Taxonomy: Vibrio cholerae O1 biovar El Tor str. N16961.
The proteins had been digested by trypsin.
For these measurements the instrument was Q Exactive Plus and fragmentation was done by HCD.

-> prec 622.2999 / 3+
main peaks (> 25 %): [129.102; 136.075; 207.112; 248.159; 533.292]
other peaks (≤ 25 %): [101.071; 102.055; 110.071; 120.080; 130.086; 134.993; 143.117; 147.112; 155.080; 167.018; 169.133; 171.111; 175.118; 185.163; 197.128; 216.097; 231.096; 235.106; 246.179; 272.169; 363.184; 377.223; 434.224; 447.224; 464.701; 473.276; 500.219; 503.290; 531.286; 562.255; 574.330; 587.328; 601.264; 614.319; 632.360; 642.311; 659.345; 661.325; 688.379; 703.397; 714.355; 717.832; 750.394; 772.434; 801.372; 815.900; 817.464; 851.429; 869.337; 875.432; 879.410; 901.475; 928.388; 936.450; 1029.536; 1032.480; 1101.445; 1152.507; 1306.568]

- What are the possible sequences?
  - YAPVKSDDNGDAVVADTK [99%]

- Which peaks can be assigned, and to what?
  y1-H2O = 129.102, y1-NH3 = 130.086, imm. Y = 136.075, internal-AV-CO = 143.117, y1 = 147.112, internal-PV-CO = 169.133, internal-AV = 171.111, internal-PV = 197.128, a2 = 207.112, b2 = 235.106, y2 = 248.159, y3 = 363.184, y4 = 434.224, y5 = 533.292, y12-H2O^2+ = 601.264, y6 = 632.360, internal-PVKSDD = 642.311, y7 = 703.397, y14^2+ = 717.832, y16^2+ = 815.900, y17^2+ = 851.429, y9 = 875.432, y13 = 1306.568

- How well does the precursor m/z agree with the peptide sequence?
  Against the calculated m/z of 622.3023, the error is -3.8 ppm.

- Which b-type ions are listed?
  b2.

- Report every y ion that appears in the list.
  y1, y2, y3, y4, y5, y6, y7, y9, y13, y14, y16 and y17.